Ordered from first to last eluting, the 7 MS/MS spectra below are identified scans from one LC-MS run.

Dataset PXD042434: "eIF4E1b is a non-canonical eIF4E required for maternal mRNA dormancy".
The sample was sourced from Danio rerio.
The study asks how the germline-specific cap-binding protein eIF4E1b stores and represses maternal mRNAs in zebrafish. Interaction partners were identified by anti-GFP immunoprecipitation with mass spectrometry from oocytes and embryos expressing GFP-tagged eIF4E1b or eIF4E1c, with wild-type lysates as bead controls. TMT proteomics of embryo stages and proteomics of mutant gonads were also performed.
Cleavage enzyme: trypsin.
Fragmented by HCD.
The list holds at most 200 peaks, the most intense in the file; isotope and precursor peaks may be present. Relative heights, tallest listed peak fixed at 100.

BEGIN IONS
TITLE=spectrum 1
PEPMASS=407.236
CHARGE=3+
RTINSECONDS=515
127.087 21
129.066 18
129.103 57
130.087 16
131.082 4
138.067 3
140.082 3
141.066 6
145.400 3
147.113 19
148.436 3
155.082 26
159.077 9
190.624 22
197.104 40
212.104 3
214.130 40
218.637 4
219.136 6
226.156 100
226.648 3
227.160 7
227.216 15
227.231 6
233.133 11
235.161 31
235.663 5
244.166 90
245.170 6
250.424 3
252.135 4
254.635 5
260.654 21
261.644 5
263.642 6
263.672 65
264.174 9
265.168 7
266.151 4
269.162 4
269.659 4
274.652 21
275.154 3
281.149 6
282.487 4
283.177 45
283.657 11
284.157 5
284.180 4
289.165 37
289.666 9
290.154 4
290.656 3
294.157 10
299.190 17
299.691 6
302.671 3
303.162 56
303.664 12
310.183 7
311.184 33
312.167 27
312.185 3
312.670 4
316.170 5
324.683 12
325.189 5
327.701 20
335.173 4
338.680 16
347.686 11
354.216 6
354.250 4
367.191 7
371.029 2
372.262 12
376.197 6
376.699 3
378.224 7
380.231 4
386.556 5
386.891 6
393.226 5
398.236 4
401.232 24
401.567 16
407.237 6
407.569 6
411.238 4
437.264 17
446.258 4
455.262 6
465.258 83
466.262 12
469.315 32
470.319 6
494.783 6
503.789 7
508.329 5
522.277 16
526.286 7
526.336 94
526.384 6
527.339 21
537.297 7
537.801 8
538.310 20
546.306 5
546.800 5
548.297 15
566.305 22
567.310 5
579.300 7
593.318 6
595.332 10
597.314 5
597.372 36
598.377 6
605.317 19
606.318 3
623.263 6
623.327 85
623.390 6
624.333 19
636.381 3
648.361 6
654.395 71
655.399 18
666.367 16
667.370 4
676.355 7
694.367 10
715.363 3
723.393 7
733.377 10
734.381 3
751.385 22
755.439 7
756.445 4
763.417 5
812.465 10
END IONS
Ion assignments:
  147.113 y1
  244.166 y2
  372.262 y3
  469.315 y4
  235.161 y4++
  526.336 y5
  263.672 y5++
  597.372 y6
  299.190 y6++
  654.395 y7
  327.701 y7++
  755.439 y8
  378.224 y8++
  812.465 y9
  455.262 y10++
  503.789 y11++
  214.130 b2
  311.184 b3
  465.258 b5
  233.133 b5++
  566.305 b6
  283.657 b6++
  623.327 b7
  312.167 b7++
  694.367 b8
  347.686 b8++
  751.385 b9
  376.197 b9++
  537.297 b12++
  129.103 y1-H2O
  130.087 y1-NH3
  226.156 y2-H2O
  354.250 y3-H2O
  226.648 y4-NH3++
  446.258 y10-H2O++
  494.783 y11-H2O++
  197.104 b2-NH3
  294.157 b3-NH3
  548.297 b6-H2O
  274.652 b6-H2O++
  605.317 b7-H2O
  303.162 b7-H2O++
  676.355 b8-H2O
  338.680 b8-H2O++
  733.377 b9-H2O
  367.191 b9-H2O++
  437.264 a5
  538.310 a6
  595.332 a7
  666.367 a8
  723.393 a9
  401.232 prec-H2O+++
  407.237 prec+++
  127.087 int. PG-CO
  129.066 int. GA
  131.082 int. GT-CO
  141.066 int. GT-H2O
  155.082 int. PG
  159.077 int. GT
  252.135 int. PPG
  283.177 int. GPK
  354.216 int. AGPK
  380.231 int. GPKP
  227.160 y2-H2O 13C
  235.663 y4++ 13C
  245.170 y2 13C
  264.174 y5++ 13C
  275.154 b6-H2O++ 13C
  284.157 b6++ 13C
  284.180 int. GPK 13C
  299.691 y6++ 13C
  303.664 b7-H2O++ 13C
  312.185 b3 13C
  312.670 b7++ 13C
  376.699 b9++ 13C
  401.567 prec-H2O+++ 13C
  407.569 prec+++ 13C
  466.262 b5 13C
  470.319 y4 13C
  527.339 y5 13C
  537.801 b12++ 13C
  567.310 b6 13C
  598.377 y6 13C
  606.318 b7-H2O 13C
  624.333 b7 13C
  655.399 y7 13C
  667.370 a8 13C
  734.381 b9-H2O 13C
  756.445 y8 13C
Proposed peptide: GRPPGTGAGPKPK
Confidence in the match: very high

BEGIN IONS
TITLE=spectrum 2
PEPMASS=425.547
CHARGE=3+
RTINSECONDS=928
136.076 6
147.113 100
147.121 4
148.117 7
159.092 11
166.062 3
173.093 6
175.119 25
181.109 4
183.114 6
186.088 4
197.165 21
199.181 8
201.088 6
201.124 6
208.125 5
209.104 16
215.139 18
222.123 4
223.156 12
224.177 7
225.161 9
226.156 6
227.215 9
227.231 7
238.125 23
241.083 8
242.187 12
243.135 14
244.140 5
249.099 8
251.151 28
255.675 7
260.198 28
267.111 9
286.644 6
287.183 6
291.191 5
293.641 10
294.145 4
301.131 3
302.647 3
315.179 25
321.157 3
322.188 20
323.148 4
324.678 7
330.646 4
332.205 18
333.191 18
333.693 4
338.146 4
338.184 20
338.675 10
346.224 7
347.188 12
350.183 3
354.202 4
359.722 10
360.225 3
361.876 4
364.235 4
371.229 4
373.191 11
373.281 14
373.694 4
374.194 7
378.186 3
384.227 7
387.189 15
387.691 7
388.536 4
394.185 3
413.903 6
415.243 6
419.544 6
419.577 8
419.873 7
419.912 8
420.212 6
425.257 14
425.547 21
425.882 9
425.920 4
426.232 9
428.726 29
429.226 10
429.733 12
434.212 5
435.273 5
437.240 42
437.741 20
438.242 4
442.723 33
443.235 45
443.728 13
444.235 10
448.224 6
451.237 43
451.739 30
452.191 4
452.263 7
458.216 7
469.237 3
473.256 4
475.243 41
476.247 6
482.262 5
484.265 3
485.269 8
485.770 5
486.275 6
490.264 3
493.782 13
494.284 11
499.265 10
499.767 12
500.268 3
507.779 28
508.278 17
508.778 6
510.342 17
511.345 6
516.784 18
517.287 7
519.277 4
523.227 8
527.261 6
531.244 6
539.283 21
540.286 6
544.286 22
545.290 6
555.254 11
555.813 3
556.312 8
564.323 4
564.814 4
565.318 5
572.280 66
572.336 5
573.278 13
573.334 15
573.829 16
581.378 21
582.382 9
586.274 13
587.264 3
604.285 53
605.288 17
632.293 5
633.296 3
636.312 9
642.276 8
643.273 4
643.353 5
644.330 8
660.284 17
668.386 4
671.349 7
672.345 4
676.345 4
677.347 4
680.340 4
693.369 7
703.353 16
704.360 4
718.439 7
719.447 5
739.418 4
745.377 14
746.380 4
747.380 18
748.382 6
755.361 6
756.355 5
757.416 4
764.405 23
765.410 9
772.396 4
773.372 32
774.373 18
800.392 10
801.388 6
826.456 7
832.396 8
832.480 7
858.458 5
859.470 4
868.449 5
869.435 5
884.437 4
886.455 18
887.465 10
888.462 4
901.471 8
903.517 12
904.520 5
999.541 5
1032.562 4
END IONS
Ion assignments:
  175.119 y1
  338.184 y2
  475.243 y3
  238.125 y3++
  604.285 y4
  302.647 y4++
  703.353 y5
  832.396 y6
  315.179 b3
  443.235 b4
  222.123 b4++
  572.280 b5
  286.644 b5++
  671.349 b6
  800.392 b7
  321.157 y2-NH3
  458.216 y3-NH3
  586.274 y4-H2O
  587.264 y4-NH3
  293.641 y4-H2O++
  555.254 b5-NH3
  287.183 a3
  415.243 a4
  544.286 a5
  643.353 a6
  772.396 a7
  419.544 prec-H2O+++
  419.873 prec-NH3+++
  425.547 prec+++
  136.076 Imm-Y
  294.145 y4-H2O++ 13C
  425.882 prec+++ 13C
  444.235 b4 13C
  476.247 y3 13C
  545.290 a5 13C
  605.288 y4 13C
  704.360 y5 13C
Proposed peptide: RSAQEVEHYR
Confidence in the match: very high
Probable co-eluting peptide: KLEANHAHLIK (3+), giving y1 147.113, b2 242.187, y2 260.198, b3 371.229, y3 373.281, y4 510.342, b5 556.312, y5 581.378, b6 693.369, y6 718.439, b7 764.405, y7 832.480, b8 901.471, y8 903.517, y9 1032.562

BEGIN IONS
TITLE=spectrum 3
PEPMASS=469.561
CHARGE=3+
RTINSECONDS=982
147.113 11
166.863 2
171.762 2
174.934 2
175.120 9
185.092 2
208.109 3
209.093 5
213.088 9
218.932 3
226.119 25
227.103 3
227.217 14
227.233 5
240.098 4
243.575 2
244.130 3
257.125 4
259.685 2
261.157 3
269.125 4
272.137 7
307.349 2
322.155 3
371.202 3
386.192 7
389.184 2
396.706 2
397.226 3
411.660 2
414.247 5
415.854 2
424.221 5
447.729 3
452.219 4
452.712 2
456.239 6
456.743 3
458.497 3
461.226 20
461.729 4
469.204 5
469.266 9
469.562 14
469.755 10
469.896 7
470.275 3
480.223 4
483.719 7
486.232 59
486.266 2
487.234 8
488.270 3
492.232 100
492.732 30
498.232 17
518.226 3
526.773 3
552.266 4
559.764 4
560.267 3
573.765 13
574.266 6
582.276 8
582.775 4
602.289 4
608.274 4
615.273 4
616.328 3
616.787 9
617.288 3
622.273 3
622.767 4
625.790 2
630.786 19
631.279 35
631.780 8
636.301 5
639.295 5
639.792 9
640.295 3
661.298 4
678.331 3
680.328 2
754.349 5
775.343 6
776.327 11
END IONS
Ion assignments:
  147.113 y1
  261.157 y2
  424.221 y3
  636.301 y5
  396.706 y6++
  461.226 y7++
  625.790 y10++
  272.137 b2
  371.202 b3
  486.232 b4
  615.273 b5
  386.192 b6++
  492.232 b8++
  573.765 b9++
  630.786 b10++
  244.130 y2-NH3
  452.219 y7-H2O++
  452.712 y7-NH3++
  559.764 y9-NH3++
  616.787 y10-H2O++
  754.349 b6-NH3
  483.719 b8-NH3++
  622.273 b10-NH3++
  469.562 prec+++
  185.092 int. PD-CO
  213.088 int. PD
  498.232 int. DERP
  461.729 y7++ 13C
  469.896 prec+++ 13C
  487.234 b4 13C
  492.732 b8++ 13C
  560.267 y9-NH3++ 13C
  574.266 b9++ 13C
  617.288 y10-H2O++ 13C
Proposed peptide: RDVDERPDYNK
Confidence in the match: very high

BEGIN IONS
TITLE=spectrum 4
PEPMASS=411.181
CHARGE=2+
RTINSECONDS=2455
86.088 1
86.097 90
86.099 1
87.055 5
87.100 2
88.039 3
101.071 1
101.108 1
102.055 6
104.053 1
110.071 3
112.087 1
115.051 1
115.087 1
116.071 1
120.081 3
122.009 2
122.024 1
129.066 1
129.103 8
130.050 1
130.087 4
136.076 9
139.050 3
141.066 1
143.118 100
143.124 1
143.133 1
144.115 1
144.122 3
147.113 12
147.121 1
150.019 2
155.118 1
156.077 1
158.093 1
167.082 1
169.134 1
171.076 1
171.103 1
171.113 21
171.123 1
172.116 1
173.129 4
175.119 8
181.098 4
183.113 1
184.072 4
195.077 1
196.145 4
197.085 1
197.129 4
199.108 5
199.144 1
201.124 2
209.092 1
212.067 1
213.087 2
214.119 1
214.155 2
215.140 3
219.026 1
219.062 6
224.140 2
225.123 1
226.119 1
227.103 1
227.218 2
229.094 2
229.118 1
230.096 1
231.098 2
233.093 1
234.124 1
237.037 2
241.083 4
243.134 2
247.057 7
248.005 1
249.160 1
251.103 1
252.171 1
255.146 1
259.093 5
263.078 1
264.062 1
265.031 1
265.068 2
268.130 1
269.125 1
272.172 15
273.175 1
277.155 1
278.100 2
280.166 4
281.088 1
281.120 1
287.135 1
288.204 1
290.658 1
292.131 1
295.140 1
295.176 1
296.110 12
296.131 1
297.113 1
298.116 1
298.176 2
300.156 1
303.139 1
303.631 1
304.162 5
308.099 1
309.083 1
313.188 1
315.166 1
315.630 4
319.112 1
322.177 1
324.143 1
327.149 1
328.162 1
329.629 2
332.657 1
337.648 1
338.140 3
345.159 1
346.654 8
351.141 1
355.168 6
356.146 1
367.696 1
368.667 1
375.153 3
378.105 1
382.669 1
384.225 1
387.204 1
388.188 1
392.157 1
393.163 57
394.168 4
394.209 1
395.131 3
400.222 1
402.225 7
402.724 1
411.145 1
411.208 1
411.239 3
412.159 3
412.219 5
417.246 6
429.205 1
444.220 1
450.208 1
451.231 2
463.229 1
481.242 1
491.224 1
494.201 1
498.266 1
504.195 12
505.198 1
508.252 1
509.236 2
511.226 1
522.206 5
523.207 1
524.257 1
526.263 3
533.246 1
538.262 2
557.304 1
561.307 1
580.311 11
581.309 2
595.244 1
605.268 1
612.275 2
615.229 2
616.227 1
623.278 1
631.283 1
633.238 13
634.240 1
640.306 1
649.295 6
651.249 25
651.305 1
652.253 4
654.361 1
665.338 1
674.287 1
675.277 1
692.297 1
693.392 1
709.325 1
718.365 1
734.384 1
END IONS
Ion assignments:
  147.113 y1
  296.110 y2
  393.163 y3
  522.206 y4
  651.249 y5
  382.669 y6++
  171.113 b2
  300.156 b3
  129.103 y1-H2O
  130.087 y1-NH3
  278.100 y2-H2O
  375.153 y3-H2O
  504.195 y4-H2O
  633.238 y5-H2O
  143.118 a2
  199.108 int. EP-CO
  209.092 int. EP-H2O
  215.140 int. LE-CO
  219.062 int. PC[+45.9877]-CO
  225.123 int. LE-H2O
  227.103 int. EP
  231.098 int. EE-CO
  241.083 int. EE-H2O
  243.134 int. LE
  247.057 int. PC[+45.9877]
  259.093 int. EE
  356.146 int. EEP
  86.097 Imm-L/I
  101.108 Imm-K
  102.055 Imm-E
  87.100 Imm-L/I 13C
  172.116 b2 13C
  297.113 y2 13C
  394.168 y3 13C
  505.198 y4-H2O 13C
  523.207 y4 13C
  634.240 y5-H2O 13C
  652.253 y5 13C
Proposed peptide: GLEEPC[+45.9877]K
Confidence in the match: high

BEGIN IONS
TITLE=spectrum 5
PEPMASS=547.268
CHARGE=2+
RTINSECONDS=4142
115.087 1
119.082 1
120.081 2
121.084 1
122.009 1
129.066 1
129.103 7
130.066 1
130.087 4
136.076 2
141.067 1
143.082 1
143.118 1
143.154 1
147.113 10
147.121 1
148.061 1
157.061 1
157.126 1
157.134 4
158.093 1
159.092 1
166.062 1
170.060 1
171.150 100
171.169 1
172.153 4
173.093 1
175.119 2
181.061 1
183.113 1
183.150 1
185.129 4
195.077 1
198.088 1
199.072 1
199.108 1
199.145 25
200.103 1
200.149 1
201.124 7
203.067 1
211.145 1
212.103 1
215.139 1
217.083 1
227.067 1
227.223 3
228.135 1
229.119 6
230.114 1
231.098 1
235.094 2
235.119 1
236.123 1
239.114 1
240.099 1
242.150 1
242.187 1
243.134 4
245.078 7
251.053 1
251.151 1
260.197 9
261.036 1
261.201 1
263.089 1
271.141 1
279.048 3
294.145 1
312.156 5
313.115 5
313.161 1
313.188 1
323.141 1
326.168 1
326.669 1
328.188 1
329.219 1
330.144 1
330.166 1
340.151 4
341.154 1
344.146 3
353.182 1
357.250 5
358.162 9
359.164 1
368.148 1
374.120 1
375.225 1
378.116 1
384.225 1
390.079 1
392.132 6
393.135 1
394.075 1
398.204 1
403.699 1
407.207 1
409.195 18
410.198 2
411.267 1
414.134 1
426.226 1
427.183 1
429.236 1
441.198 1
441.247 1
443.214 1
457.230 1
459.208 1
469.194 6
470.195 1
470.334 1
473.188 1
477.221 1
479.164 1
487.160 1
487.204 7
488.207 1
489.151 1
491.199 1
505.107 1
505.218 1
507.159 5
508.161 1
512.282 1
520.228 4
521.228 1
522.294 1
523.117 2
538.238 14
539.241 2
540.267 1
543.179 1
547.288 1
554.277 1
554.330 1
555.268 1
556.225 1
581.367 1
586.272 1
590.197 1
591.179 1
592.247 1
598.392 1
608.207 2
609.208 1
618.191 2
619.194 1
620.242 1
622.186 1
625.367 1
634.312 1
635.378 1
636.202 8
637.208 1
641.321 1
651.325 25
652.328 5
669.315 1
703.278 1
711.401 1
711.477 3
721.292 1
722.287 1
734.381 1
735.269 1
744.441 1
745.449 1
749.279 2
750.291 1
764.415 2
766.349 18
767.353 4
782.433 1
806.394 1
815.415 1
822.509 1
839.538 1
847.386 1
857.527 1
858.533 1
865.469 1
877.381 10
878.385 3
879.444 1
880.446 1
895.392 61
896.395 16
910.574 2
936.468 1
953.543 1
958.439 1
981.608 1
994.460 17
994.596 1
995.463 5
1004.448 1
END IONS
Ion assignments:
  147.113 y1
  260.197 y2
  409.195 y3
  538.238 y4
  651.325 y5
  326.168 y5++
  766.349 y6
  895.392 y7
  994.460 y8
  199.145 b2
  328.188 b3
  443.214 b4
  129.103 y1-H2O
  130.087 y1-NH3
  242.187 y2-H2O
  520.228 y4-H2O
  877.381 y7-H2O
  171.150 a2
  201.124 int. VE-CO
  215.139 int. IE-CO
  217.083 int. ED-CO
  227.067 int. ED-H2O
  229.119 int. VE
  235.094 int. C[+45.9877]L-CO
  243.134 int. IE
  245.078 int. ED
  251.053 int. EC[+45.9877]-CO
  261.036 int. EC[+45.9877]-H2O
  263.089 int. C[+45.9877]L
  279.048 int. EC[+45.9877]
  340.151 int. EDI-H2O
  344.146 int. VED
  358.162 int. EDI
  374.120 int. IEC[+45.9877]-H2O
  392.132 int. IEC[+45.9877]
  457.230 int. VEDI
  487.204 int. EDIE
  505.218 int. IEC[+45.9877]L
  507.159 int. DIEC[+45.9877]
  172.153 a2 13C
  200.149 b2 13C
  261.201 y2 13C
  326.669 y5++ 13C
  341.154 int. EDI-H2O 13C
  359.164 int. EDI 13C
  393.135 int. IEC[+45.9877] 13C
  410.198 y3 13C
  488.207 int. EDIE 13C
  508.161 int. DIEC[+45.9877] 13C
  521.228 y4-H2O 13C
  539.241 y4 13C
  652.328 y5 13C
  767.353 y6 13C
  878.385 y7-H2O 13C
  896.395 y7 13C
  995.463 y8 13C
Proposed peptide: VVEDIEC[+45.9877]LK
Confidence in the match: high

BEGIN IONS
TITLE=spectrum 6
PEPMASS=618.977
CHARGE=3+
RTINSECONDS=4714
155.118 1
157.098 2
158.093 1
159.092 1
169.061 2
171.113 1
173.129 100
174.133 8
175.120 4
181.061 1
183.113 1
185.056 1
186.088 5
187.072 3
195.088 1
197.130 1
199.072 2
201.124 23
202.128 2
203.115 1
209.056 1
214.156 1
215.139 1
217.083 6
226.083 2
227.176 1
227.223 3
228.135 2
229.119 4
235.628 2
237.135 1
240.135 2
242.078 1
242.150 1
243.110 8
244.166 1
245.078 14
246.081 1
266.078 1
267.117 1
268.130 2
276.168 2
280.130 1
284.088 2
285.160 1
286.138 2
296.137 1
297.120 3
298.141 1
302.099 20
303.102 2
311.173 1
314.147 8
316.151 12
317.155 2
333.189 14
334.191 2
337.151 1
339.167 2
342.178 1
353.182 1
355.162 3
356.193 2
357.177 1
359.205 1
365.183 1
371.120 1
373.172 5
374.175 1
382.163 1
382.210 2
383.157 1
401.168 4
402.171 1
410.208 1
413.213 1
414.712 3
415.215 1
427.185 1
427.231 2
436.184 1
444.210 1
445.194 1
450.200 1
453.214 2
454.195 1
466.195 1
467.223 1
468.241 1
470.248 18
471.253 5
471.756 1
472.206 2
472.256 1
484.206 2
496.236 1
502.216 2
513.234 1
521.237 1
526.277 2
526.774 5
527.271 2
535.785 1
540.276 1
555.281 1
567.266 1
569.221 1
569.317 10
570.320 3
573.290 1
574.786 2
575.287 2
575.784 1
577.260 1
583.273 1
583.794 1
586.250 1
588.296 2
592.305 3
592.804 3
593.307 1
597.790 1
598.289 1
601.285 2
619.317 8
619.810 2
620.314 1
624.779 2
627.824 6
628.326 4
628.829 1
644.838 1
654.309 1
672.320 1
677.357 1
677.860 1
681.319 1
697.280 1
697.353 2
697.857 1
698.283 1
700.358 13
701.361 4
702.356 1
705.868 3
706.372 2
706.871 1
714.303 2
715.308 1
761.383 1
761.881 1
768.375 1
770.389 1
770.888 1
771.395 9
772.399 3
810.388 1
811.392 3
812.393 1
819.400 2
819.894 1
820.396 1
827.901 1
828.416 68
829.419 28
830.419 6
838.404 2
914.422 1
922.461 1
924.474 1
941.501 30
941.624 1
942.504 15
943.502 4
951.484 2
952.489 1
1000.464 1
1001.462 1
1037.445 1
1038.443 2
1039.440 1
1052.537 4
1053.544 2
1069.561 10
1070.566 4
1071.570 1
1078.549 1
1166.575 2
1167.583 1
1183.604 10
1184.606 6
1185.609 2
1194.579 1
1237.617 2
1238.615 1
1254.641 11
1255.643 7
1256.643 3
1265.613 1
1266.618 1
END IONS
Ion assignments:
  175.120 y1
  276.168 y2
  333.189 y3
  470.248 y4
  235.628 y4++
  569.317 y5
  285.160 y5++
  700.358 y6
  771.395 y7
  828.416 y8
  414.712 y8++
  941.501 y9
  1069.561 y10
  1183.604 y11
  592.305 y11++
  1254.641 y12
  627.824 y12++
  677.357 y13++
  705.868 y14++
  770.389 y15++
  827.901 y16++
  201.124 b2
  316.151 b3
  445.194 b4
  502.216 b5
  601.285 b6
  672.320 b7
  914.422 b9
  158.093 y1-NH3
  811.392 y8-NH3
  924.474 y9-NH3
  1052.537 y10-NH3
  526.277 y10-H2O++
  526.774 y10-NH3++
  1166.575 y11-NH3
  583.794 y11-NH3++
  1237.617 y12-NH3
  697.353 y14-NH3++
  761.383 y15-H2O++
  183.113 b2-H2O
  298.141 b3-H2O
  427.185 b4-H2O
  484.206 b5-H2O
  583.273 b6-H2O
  654.309 b7-H2O
  173.129 a2
  573.290 a6
  157.098 int. GV
  169.061 int. EG-H2O
  171.113 int. VA
  186.088 int. AN
  187.072 int. EG
  195.088 int. HG
  214.156 int. QL-CO
  217.083 int. DE-CO
  228.135 int. GVA
  229.119 int. LD
  237.135 int. VH
  242.150 int. QL
  243.110 int. NQ
  245.078 int. DE
  268.130 int. EGV-H2O
  284.088 int. DEG-H2O
  286.138 int. EGV
  296.137 int. HGT
  302.099 int. DEG
  314.147 int. ANQ
  342.178 int. GVAN
  356.193 int. NQL
  357.177 int. EGVA
  401.168 int. DEGV
  413.213 int. VANQ
  427.231 int. ANQL
  174.133 a2 13C
  202.128 b2 13C
  246.081 int. DE 13C
  303.102 int. DEG 13C
  317.155 b3 13C
  334.191 y3 13C
  402.171 int. DEGV 13C
  415.215 y8++ 13C
  471.253 y4 13C
  472.256 y4 13C2
  527.271 y10-NH3++ 13C
  570.320 y5 13C
  592.804 y11++ 13C
  593.307 y11++ 13C2
  628.326 y12++ 13C
  628.829 y12++ 13C2
  677.860 y13++ 13C
  697.857 y14-NH3++ 13C
  701.361 y6 13C
  706.372 y14++ 13C
  706.871 y14++ 13C2
  761.881 y15-H2O++ 13C
  770.888 y15++ 13C
  772.399 y7 13C
  812.393 y8-NH3 13C
  829.419 y8 13C
  830.419 y8 13C2
  942.504 y9 13C
  943.502 y9 13C2
  1053.544 y10-NH3 13C
  1070.566 y10 13C
  1071.570 y10 13C2
  1167.583 y11-NH3 13C
  1184.606 y11 13C
  1185.609 y11 13C2
  1238.615 y12-NH3 13C
  1255.643 y12 13C
  1256.643 y12 13C2
Proposed peptide: SLDEGVANQLGAMVHGTR
Confidence in the match: very high

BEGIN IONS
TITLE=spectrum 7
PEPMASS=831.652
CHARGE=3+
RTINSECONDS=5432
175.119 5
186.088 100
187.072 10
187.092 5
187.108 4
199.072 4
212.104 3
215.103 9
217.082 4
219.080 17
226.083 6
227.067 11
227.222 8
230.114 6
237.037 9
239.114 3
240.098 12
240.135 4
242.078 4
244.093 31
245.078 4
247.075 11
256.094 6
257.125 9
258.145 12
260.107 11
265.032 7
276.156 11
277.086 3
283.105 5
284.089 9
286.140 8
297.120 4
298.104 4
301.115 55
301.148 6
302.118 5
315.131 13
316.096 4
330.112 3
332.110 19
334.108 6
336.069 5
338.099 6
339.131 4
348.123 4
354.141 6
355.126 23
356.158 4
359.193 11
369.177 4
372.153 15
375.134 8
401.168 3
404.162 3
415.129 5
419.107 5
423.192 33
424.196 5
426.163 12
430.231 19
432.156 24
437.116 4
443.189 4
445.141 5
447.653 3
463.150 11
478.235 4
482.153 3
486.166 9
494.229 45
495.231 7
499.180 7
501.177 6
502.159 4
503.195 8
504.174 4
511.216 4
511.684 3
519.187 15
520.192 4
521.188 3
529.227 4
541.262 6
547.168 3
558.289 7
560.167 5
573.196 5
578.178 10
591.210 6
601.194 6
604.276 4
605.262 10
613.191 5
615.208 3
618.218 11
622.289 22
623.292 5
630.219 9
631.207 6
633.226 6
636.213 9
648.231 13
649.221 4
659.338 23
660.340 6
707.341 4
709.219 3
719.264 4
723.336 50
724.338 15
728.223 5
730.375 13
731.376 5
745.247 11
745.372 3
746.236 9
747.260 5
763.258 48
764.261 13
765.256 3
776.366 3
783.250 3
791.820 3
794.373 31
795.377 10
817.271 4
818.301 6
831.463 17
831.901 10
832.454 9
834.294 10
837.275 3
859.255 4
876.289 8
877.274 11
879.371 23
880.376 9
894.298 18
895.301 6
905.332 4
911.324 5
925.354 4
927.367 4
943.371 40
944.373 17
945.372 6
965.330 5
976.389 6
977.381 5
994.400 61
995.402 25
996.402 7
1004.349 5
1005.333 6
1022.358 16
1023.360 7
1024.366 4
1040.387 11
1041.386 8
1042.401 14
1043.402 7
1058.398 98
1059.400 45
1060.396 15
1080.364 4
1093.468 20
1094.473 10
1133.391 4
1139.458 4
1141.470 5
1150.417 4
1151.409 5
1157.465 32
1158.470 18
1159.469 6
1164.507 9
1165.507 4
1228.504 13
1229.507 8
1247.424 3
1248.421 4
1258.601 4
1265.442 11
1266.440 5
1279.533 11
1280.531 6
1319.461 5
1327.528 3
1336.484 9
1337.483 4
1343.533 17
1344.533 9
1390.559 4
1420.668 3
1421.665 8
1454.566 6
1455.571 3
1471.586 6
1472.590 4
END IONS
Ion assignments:
  276.156 y2
  423.192 y3
  494.229 y4
  622.289 y5
  723.336 y6
  794.373 y7
  943.371 y8
  1058.398 y9
  1157.465 y10
  1228.504 y11
  1343.533 y12
  1471.586 y13
  186.088 b2
  301.115 b3
  432.156 b4
  519.187 b5
  648.231 b6
  763.258 b7
  894.298 b8
  1022.358 b9
  1150.417 b10
  1265.442 b11
  1336.484 b12
  258.145 y2-H2O
  359.193 y3-CH4SO
  430.231 y4-CH4SO
  558.289 y5-CH4SO
  604.276 y5-H2O
  605.262 y5-NH3
  659.338 y6-CH4SO
  730.375 y7-CH4SO
  776.366 y7-H2O
  879.371 y8-CH4SO
  925.354 y8-H2O
  994.400 y9-CH4SO
  1040.387 y9-H2O
  521.188 y9-NH3++
  1093.468 y10-CH4SO
  1139.458 y10-H2O
  1164.507 y11-CH4SO
  1279.533 y12-CH4SO
  1454.566 y13-NH3
  791.820 y14-NH3++
  283.105 b3-H2O
  284.089 b3-NH3
  415.129 b4-NH3
  501.177 b5-H2O
  502.159 b5-NH3
  630.219 b6-H2O
  631.207 b6-NH3
  745.247 b7-H2O
  746.236 b7-NH3
  876.289 b8-H2O
  877.274 b8-NH3
  1004.349 b9-H2O
  1005.333 b9-NH3
  1133.391 b10-NH3
  1247.424 b11-H2O
  1248.421 b11-NH3
  1319.461 b12-NH3
  404.162 a4
  187.072 int. AD
  187.108 int. VD-CO
  199.072 int. SE-H2O
  212.104 int. TQ-H2O
  215.103 int. VD
  217.082 int. SE
  219.080 int. MS
  227.067 int. ED-H2O
  230.114 int. TQ
  237.037 int. DC[+45.9877]-CO
  244.093 int. QD
  245.078 int. ED
  247.075 int. DM
  257.125 int. QQ
  260.107 int. MQ
  265.032 int. DC[+45.9877]
  277.086 int. M[+15.9949]E
  286.140 int. DAV
  315.131 int. QDA
  316.096 int. DMS-H2O
  330.112 int. MSE-H2O
  332.110 int. SED
  334.108 int. DMS
  336.069 int. DC[+45.9877]A
  348.123 int. MSE
  372.153 int. QQD
  375.134 int. DMQ
  401.168 int. DAVD
  437.116 int. DC[+45.9877]AT
  443.189 int. QQDA
  463.150 int. DMSE
  503.195 int. DMQQ
  504.174 int. EDMQ
  187.092 b2 13C
  302.118 b3 13C
  424.196 y3 13C
  495.231 y4 13C
  520.192 b5 13C
  623.292 y5 13C
  660.340 y6-CH4SO 13C
  724.338 y6 13C
  731.376 y7-CH4SO 13C
  764.261 b7 13C
  795.377 y7 13C
  880.376 y8-CH4SO 13C
  895.301 b8 13C
  944.373 y8 13C
  945.372 y8 13C2
  995.402 y9-CH4SO 13C
  996.402 y9-CH4SO 13C2
  1023.360 b9 13C
  1024.366 b9 13C2
  1041.386 y9-H2O 13C
  1059.400 y9 13C
  1060.396 y9 13C2
  1094.473 y10-CH4SO 13C
  1158.470 y10 13C
  1159.469 y10 13C2
  1165.507 y11-CH4SO 13C
  1229.507 y11 13C
  1266.440 b11 13C
  1280.531 y12-CH4SO 13C
  1337.483 b12 13C
  1344.533 y12 13C
  1455.571 y13-NH3 13C
  1472.590 y13 13C
Proposed peptide: NADMSEDMQQDAVDC[+45.9877]ATQAM[+15.9949]EK
Confidence in the match: high